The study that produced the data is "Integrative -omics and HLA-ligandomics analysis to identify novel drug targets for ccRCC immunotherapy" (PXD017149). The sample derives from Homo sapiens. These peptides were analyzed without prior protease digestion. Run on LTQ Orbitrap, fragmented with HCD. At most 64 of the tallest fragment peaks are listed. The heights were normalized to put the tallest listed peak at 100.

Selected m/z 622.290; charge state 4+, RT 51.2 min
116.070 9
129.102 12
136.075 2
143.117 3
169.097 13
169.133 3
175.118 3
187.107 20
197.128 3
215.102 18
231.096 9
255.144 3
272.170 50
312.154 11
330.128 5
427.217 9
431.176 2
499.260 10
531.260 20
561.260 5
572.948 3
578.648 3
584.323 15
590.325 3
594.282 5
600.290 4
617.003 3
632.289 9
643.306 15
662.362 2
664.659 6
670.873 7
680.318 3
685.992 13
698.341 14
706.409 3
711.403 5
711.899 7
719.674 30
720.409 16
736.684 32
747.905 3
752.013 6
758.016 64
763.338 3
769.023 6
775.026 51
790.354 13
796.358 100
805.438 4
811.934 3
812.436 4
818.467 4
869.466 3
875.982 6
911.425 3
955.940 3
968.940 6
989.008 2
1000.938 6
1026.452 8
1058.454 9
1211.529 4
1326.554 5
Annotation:
y1 +R 175.118
y2 +P 272.170
y9(2+) 531.260
y11(2+) +SD 632.289
y13(2+) +FD 763.338
y14(3+) +R 561.260
y15(3+) +V 594.282
y16(3+) +F 643.306
y17(3+) +Q 685.992
y18(3+) +T 719.674
y19(3+) +D 758.016
y20(3+) +D 796.358
b2 +VD 215.102
b3 +D 330.128
b4 +T 431.176
y2-NH3 255.144
y9-CH4SO(2+) 499.260
y11-CH4SO(2+) 600.290
y16-NH3(2+) 955.940
a2 187.107
Top hit: VDDTQFVRFDSDAASQRM[Oxidation]EPR
ID confidence: 0.99
Other candidates: none in contention
Chemical formula: C103H160N32O38S
Intensity explained: 53%
Species: Homo sapiens
Residues the ladder does not order: F9-D10, S11-D12, A13-E19